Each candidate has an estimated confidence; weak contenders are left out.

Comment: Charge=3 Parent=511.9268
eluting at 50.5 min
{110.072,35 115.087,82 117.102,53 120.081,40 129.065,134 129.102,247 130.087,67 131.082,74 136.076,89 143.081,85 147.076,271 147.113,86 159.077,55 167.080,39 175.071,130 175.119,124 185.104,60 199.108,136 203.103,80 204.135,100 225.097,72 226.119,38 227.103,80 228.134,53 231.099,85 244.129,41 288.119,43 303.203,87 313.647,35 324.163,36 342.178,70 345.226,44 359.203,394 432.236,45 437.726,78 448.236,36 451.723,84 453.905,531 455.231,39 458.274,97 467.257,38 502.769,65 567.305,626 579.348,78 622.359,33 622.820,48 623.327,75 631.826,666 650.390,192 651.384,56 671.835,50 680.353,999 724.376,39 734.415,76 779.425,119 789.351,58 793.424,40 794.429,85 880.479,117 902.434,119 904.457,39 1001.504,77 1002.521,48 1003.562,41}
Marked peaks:
129.065: int. GA
136.076: imm Y
147.076: a2
175.071: b2
175.119: y1
199.108: int. PE-28
227.103: int. PE
244.129: a3
342.178: y3-17
359.203: y3
453.905: y12^3
458.274: y4
567.305: y10^2
622.820: y11-18^2
631.826: y11^2
671.835: y12-17^2
680.353: y12^2
734.415: y6
First choice: SSPEGARDYLVPSR
Conf.: high, 99%
Mass error: +0.2 ppm | Share of listed intensity explained: 59% | Backbone bonds with an ion: 7 of 13 | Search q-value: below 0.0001

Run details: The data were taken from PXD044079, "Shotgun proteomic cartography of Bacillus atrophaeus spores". Sample: Bacillus atrophaeus ATCC 9372. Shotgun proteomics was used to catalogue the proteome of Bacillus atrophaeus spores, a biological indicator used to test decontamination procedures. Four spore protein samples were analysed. Recorded for this sample: strain: ATCC 9372; material: spores; extract: SDS-PAGE single band, trypsin digest. The protein sample was treated with trypsin for digestion. Analysis was carried out on Q Exactive HF.